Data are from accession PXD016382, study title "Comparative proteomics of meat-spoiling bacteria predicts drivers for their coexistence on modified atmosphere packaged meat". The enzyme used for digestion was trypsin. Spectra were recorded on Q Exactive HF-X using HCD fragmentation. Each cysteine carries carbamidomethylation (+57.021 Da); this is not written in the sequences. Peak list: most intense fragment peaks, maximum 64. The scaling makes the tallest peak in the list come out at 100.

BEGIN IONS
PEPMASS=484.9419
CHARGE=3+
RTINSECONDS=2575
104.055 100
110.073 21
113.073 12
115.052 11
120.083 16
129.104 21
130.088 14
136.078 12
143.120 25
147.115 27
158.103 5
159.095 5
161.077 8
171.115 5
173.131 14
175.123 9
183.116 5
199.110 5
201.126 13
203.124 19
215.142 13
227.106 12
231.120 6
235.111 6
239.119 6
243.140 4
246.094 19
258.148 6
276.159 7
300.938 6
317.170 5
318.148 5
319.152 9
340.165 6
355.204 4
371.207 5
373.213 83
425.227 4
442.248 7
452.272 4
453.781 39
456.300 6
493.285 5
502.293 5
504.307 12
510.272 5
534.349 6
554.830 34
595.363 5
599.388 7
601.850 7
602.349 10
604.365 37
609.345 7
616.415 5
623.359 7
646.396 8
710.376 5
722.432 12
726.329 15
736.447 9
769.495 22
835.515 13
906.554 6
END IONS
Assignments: imm(M) (104.055), imm(H) (110.073), b2 (115.052), y1-H2O (129.104), y1-NH3 (130.088), internal GI-CO (143.120), y1 (147.115), internal GI (171.115), internal VT-CO (173.131), internal VT-H2O (183.116), internal PE-CO (199.110), internal VT (201.126), internal MV-CO (203.124), internal PE (227.106), internal MV (231.120), internal TH (239.119), b3 (246.094), y2-H2O (258.148), y2 (276.159), internal TTH (340.165), y3-H2O (355.204), y3 (373.213), y8^2 (453.781), y9^2 (504.307), y10^2 (554.830), y11-H2O^2 (595.363), y5 (599.388), y11^2 (604.365), y7 (769.495), y8 (906.554)
Likeliest peptide: GGMVTTHGIIIPEK
Conf.: 0.99
PTMs: none
Precursor mass error: +16.0 ppm
Backbone bonds with an ion: 10 of 13